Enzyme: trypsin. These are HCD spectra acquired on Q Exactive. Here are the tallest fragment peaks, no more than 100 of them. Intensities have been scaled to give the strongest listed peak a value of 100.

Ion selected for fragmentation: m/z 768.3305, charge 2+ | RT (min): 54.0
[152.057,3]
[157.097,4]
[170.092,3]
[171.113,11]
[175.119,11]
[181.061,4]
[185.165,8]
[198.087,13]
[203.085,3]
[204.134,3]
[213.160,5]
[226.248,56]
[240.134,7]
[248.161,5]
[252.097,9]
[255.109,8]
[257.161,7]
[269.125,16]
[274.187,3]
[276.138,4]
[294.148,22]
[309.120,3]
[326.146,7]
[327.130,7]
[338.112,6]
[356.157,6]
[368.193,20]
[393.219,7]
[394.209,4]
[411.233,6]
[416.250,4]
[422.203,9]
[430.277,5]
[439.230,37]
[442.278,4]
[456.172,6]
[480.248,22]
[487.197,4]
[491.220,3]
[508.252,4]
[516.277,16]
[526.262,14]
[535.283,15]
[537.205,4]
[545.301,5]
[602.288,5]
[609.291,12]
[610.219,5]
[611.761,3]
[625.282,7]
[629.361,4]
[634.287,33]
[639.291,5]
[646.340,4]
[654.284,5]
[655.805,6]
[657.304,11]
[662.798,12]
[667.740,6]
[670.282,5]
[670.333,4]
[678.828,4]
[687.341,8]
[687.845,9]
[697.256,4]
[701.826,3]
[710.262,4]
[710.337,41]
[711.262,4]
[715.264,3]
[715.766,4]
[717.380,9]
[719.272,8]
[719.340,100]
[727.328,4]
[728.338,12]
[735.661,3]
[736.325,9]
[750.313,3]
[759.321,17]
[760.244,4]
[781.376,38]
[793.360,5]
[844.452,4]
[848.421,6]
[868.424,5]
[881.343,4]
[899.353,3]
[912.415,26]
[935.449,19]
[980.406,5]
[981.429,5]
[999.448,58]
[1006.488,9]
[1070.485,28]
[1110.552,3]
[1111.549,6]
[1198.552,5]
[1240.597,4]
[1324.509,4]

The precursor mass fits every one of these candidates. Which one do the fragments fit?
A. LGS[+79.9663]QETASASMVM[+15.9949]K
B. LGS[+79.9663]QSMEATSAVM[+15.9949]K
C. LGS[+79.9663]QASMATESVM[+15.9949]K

Selected: C, LGS[+79.9663]QASMATESVM[+15.9949]K. Totals of matched b and y ions: 6 for A, 6 for B and 13 for C.

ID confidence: 99%
Interpreted peaks: y2 (294.148) | y3 (393.219) | y4 (480.248) | y5 (609.291) | y6 (710.337) | y7 (781.376) | y8 (912.415) | y9 (999.448) | y10 (1070.485) | y11 (1198.552) | b2 (171.113) | b3 (338.112) | b5 (537.205) | y2-H2O (276.138) | y4-CH4SO (416.250) | y6-CH4SO (646.340) | y7-CH4SO (717.380) | y8-CH4SO (848.421) | y9-CH4SO (935.449) | y9-H2O (981.429) | y9-H2O++ (491.220) | y10-CH4SO (1006.488) | y12-H3PO4++ (634.287) | y13-H3PO4++ (662.798) | b3-H3PO4 (240.134) | b4-H3PO4 (368.193) | b5-H3PO4 (439.230) | b6-H3PO4 (526.262) | b7-H3PO4 (657.304) | b8-H3PO4 (728.338) | p-H3PO4++ (719.340) | p-CH4SO++ (736.325) | p-H2O++ (759.321) | int(MA) (203.085)